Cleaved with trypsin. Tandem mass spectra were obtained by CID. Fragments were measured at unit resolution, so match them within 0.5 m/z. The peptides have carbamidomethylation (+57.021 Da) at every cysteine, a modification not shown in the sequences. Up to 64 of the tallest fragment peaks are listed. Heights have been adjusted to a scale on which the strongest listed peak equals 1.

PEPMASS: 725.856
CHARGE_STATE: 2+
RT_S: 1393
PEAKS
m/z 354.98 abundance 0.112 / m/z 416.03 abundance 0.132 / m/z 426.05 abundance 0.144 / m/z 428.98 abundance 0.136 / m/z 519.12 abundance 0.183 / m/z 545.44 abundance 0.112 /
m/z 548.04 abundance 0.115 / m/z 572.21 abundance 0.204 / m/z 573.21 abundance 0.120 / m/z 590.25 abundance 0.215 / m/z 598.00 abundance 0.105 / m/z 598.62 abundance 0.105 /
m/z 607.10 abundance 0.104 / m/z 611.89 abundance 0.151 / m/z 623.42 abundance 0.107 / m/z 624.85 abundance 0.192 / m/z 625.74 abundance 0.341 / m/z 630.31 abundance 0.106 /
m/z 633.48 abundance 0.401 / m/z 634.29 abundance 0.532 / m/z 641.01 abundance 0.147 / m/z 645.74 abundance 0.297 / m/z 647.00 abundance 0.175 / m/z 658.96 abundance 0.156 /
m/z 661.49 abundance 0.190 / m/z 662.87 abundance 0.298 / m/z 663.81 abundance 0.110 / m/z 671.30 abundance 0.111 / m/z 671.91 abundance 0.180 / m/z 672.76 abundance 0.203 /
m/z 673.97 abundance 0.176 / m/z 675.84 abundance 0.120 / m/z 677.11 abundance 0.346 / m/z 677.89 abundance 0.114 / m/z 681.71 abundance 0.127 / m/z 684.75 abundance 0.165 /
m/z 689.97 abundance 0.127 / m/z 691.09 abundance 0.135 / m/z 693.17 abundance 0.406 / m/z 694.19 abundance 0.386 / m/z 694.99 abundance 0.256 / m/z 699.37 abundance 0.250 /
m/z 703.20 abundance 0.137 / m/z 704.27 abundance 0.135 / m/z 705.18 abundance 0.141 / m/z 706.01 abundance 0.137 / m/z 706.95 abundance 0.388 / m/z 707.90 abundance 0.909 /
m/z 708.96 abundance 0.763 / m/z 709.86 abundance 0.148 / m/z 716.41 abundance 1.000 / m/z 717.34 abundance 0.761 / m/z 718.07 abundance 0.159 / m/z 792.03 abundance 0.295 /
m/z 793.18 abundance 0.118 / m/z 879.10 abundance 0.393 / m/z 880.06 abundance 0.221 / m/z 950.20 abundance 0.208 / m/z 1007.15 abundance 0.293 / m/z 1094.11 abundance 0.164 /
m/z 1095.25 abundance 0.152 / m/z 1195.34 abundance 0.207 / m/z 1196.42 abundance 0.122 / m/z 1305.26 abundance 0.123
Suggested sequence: AIATSQSDSASDVAK
How sure: 99%
Next best: none
Modifications: none | Elemental formula: C58H99N17O26 | Calculated mass: 1449.6947 Da | Intensity explained: 29% | Bonds covered: 9 of 14 | Cleavage: one end was not made by the enzyme | Order not fixed by the main ion series: A1-I2, S11-K15
Peak annotations: a5 at 416.03 | b5-H2O at 426.05 | y5 at 519.12 | b6 at 572.21 | y6 at 590.25 | y13^2 at 633.48 | y7 at 677.11 | precursor-H2O^2 at 716.41 | y8 at 792.03 | y8 iso1 at 793.18 | y9 at 879.10 | y9 iso1 at 880.06 | y10 at 1007.15 | y11 at 1094.11 | y12 at 1195.34 | y12 iso1 at 1196.42